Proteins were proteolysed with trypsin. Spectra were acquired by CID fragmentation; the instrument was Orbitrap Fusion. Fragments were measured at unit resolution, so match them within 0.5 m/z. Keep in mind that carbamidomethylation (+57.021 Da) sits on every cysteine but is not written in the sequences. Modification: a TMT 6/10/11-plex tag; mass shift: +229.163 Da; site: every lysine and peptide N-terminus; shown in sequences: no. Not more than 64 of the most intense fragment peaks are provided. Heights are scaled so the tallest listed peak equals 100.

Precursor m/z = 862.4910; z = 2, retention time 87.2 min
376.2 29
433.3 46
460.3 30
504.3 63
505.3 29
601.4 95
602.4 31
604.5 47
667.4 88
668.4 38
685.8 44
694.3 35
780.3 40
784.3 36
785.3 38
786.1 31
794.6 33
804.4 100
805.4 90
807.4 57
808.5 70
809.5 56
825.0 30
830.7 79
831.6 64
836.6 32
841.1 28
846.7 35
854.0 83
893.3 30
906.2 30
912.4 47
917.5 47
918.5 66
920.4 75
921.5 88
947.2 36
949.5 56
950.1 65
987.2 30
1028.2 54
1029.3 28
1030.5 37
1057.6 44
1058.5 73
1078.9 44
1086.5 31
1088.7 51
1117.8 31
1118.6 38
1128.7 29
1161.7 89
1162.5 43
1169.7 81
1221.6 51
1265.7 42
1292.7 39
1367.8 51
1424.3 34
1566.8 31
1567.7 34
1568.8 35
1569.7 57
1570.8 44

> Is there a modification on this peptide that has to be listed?
No reportable modification.

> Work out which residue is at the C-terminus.
K, lysine.

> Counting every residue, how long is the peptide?
The peptide is 11 residues long.

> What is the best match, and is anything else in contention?
* TEFSIIHYAGK, probability 0.99

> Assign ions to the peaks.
[(376.2, "y1"), (433.3, "y2"), (504.3, "y3"), (667.4, "y4"), (804.4, "y5"), (917.5, "y6"), (1030.5, "y7"), (460.3, "b2"), (694.3, "b4"), (807.4, "b5"), (920.4, "b6"), (1057.6, "b7"), (668.4, "y4 isotope")]